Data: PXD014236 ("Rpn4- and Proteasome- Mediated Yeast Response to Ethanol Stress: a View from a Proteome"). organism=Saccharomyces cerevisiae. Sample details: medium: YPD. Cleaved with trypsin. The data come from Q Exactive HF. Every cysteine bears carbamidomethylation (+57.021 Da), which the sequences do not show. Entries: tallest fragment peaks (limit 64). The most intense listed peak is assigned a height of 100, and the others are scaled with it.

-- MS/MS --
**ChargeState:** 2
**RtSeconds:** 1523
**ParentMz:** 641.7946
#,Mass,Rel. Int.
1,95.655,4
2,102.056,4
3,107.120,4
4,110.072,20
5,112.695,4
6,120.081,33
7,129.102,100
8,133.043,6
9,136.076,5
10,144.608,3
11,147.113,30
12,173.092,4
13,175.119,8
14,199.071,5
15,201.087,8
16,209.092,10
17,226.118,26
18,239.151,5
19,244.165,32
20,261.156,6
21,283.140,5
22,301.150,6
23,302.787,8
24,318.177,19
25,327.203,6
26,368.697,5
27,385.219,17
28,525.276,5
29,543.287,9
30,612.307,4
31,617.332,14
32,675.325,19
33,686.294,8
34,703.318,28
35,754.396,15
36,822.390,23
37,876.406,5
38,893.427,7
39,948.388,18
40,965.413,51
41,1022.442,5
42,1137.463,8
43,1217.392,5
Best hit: RVEASCFDGNK
Confidence: 0.99
Elemental formula: C52H83N17O19S
Monoisotopic mass: 1281.5772 Da
Backbone bonds with an ion: 6 of 10
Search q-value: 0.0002
From protein: Eukaryotic translation initiation factor 1A (TIF11, P38912)
Stretches of unproven order: R1-E3, A4-S5, F7-D8
Fragment ions: {"147.11": "y1", "261.16": "y2", "318.18": "y3", "385.22": "b3", "543.29": "b5", "703.32": "b6", "965.41": "b8", "1022.44": "b9", "129.10": "y1-H2O", "301.15": "y3-NH3", "239.15": "b2-NH3", "525.28": "b5-H2O", "686.29": "b6-NH3", "948.39": "b8-NH3", "675.33": "a6", "102.06": "imm(E)", "120.08": "imm(F)", "133.04": "imm(C(cam))"}